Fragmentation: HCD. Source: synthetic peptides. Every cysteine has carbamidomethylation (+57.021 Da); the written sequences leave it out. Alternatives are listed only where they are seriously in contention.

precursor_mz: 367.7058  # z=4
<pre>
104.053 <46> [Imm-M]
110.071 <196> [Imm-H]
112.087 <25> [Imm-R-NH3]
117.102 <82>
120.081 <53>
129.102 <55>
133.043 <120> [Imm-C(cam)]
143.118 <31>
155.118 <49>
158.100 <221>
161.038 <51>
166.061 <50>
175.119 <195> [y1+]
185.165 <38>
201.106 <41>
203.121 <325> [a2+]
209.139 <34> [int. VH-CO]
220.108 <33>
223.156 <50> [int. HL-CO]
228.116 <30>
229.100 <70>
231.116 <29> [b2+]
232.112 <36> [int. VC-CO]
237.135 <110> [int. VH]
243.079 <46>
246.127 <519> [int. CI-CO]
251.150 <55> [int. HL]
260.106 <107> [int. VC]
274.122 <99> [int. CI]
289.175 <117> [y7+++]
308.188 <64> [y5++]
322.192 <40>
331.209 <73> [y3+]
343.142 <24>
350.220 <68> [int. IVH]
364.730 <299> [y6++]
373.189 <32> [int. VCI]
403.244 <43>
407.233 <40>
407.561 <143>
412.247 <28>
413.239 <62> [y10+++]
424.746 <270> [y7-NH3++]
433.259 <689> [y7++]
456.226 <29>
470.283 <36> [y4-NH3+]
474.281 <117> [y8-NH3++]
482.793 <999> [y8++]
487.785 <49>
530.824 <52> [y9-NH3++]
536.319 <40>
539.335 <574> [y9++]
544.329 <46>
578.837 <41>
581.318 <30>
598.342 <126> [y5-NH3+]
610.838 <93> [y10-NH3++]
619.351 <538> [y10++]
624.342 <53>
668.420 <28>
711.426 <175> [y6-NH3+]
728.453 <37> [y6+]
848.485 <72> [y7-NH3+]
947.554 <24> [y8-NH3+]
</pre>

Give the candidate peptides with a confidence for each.
MVCIVHLQRGVR (high, 99%)

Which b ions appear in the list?
b2.

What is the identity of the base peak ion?
m/z 482.793 is due to y8++, that is, the last 8 residues (VHLQRGVR), charge 2+.

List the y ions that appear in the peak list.
y1, y3, y5, y6, y7, y8, y9 and y10.